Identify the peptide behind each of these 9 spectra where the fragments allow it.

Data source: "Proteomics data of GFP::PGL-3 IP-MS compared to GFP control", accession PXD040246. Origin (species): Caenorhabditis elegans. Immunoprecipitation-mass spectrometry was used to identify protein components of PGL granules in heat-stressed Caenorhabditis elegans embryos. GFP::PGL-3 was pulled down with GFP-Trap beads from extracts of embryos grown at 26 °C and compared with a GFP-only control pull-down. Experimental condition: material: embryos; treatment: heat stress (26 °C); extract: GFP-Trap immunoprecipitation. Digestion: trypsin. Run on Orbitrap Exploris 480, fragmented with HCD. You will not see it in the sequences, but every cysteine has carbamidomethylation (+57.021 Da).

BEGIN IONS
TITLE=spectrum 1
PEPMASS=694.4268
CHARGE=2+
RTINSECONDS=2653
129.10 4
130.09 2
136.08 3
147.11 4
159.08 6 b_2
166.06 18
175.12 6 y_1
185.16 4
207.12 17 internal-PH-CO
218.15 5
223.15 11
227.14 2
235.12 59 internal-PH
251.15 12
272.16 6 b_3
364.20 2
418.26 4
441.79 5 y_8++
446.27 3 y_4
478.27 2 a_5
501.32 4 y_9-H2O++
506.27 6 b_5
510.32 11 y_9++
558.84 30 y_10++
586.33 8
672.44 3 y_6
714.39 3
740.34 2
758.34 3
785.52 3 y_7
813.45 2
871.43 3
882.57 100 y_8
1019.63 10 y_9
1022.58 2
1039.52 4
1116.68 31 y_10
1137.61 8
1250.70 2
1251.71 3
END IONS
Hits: {"SAIPHPLILGTIR": "99%"}
Modifications: none | Chemical formula: C64H110N18O16 | Calculated monoisotopic mass: 1386.8347 Da | Mass error: +3.1 ppm | Share of listed intensity explained: 73% | Organism: Caenorhabditis elegans | Order not fixed by the main ion series: S1-A2, G10-I12

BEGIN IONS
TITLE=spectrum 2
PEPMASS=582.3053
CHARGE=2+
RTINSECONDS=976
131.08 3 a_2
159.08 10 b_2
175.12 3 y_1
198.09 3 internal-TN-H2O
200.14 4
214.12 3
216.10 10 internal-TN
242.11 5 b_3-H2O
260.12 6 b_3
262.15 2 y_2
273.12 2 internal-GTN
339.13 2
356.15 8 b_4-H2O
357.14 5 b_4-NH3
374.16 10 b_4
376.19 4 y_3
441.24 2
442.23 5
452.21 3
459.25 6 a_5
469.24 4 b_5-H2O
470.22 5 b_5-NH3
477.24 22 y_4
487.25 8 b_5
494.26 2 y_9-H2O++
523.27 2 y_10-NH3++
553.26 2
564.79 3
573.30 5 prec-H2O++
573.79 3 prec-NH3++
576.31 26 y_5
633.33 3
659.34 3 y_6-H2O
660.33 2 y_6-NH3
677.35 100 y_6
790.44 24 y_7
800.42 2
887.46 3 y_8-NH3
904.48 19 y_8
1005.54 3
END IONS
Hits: {"TGTNITVTNSR": "99%"}
Modifications: none | Chemical formula: C46H82N16O19 | Calculated monoisotopic mass: 1162.5942 Da | Mass error: +1.6 ppm | Share of listed intensity explained: 90% | Organism: Caenorhabditis elegans | Order not fixed by the main ion series: T1-G2

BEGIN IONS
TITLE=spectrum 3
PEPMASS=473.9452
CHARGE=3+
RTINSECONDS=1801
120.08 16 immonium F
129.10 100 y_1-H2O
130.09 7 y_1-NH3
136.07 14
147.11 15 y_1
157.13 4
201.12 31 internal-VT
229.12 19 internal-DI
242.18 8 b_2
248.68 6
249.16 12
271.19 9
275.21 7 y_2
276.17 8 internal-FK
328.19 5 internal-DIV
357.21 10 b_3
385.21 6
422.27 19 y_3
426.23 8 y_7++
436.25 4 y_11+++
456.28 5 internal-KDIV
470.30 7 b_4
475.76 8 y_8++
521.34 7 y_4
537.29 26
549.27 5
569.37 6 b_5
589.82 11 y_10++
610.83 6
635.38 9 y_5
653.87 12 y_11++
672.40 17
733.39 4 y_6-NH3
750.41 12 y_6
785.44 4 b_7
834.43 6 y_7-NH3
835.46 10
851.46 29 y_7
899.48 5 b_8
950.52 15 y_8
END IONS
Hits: {"LKDIVTDNVFKK": "99%"}
Modifications: none | Chemical formula: C65H110N16O19 | Calculated monoisotopic mass: 1418.8133 Da | Mass error: +0.3 ppm | Share of listed intensity explained: 77% | Organism: Caenorhabditis elegans | Order not fixed by the main ion series: none

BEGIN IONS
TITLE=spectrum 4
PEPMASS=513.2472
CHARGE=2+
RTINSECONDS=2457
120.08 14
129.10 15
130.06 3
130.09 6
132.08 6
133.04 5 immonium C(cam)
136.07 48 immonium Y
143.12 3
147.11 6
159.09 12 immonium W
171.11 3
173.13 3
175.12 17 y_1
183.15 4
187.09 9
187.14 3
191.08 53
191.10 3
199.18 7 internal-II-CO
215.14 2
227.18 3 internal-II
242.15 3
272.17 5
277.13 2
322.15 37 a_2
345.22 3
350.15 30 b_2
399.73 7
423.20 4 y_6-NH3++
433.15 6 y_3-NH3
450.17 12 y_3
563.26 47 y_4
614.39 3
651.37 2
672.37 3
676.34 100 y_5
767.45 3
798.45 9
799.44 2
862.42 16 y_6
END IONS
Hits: {"YWIICDR": "99%"}
Modifications: only the fixed ones | Chemical formula: C47H68N12O12S | Calculated monoisotopic mass: 1024.4800 Da | Mass error: -0.2 ppm | Share of listed intensity explained: 66% | Organism: Caenorhabditis elegans | Order not fixed by the main ion series: C5-D6

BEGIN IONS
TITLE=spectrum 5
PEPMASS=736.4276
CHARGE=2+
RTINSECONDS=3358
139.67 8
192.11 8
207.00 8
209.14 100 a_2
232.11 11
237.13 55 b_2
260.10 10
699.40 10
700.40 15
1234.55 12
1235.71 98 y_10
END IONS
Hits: {"HVPYVIFQSLLR": "60%"}

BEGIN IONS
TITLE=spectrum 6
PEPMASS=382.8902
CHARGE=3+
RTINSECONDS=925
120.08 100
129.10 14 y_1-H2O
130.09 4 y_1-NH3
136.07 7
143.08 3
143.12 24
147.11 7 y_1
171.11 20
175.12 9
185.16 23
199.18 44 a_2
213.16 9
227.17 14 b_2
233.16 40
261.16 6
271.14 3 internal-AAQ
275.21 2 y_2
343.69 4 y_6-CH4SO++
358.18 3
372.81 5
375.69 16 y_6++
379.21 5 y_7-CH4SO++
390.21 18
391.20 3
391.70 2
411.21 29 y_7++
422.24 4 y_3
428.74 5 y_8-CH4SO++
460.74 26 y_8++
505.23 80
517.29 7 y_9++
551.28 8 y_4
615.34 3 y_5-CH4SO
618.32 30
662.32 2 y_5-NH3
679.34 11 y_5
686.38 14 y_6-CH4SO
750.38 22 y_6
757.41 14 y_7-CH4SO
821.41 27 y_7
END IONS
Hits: {"LLVAAQEM[Oxidation]KK": "99%"}
Modifications: oxidation on M8 | Chemical formula: C50H91N13O15S | Calculated monoisotopic mass: 1145.6478 Da | Mass error: +0.8 ppm | Share of listed intensity explained: 43% | Organism: Caenorhabditis elegans | Order not fixed by the main ion series: none

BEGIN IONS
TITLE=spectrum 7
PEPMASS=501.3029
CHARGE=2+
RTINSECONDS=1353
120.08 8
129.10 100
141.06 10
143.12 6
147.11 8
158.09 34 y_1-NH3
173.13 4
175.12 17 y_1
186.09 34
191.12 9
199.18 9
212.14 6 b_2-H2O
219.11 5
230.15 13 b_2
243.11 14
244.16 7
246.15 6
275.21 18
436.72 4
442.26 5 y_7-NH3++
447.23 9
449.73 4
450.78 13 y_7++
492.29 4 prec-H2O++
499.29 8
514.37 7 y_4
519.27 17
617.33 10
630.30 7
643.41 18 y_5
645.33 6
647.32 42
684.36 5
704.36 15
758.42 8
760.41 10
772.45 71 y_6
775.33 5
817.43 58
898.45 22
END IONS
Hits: {"TKEELILR": "99%"}
Modifications: none | Chemical formula: C44H80N12O14 | Calculated monoisotopic mass: 1000.5917 Da | Mass error: -0.4 ppm | Share of listed intensity explained: 29% | Organism: Caenorhabditis elegans | Order not fixed by the main ion series: none

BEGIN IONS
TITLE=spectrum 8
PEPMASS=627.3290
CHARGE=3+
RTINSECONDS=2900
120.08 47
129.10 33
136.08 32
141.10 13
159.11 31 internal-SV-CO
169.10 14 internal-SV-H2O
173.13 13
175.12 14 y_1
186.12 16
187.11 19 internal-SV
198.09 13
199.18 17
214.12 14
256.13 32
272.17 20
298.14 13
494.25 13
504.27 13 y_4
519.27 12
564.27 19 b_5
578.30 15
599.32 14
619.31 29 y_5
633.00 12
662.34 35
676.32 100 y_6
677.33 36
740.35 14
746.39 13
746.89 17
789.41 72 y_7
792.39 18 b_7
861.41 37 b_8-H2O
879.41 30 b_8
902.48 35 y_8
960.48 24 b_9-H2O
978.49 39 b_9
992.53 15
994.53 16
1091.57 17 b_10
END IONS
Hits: {"HPETVIDSVLIGDEISR": "99%"}
Modifications: none | Chemical formula: C81H134N22O29 | Calculated monoisotopic mass: 1878.9687 Da | Mass error: -1.9 ppm | Share of listed intensity explained: 52% | Organism: Caenorhabditis elegans | Order not fixed by the main ion series: H1-V5, I6-D7, E14-S16

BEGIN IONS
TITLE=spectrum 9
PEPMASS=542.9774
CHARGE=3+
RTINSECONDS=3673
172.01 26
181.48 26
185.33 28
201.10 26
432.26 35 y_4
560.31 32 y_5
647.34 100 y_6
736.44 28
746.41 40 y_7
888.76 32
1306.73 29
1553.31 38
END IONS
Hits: {"EILLAPMIVSQSLGR": "90%"}
Modifications: none | Chemical formula: C72H127N19O21S | Calculated monoisotopic mass: 1625.9175 Da | Mass error: -4.4 ppm | Share of listed intensity explained: 47% | Organism: Caenorhabditis elegans | Order not fixed by the main ion series: E1-I8, S12-R15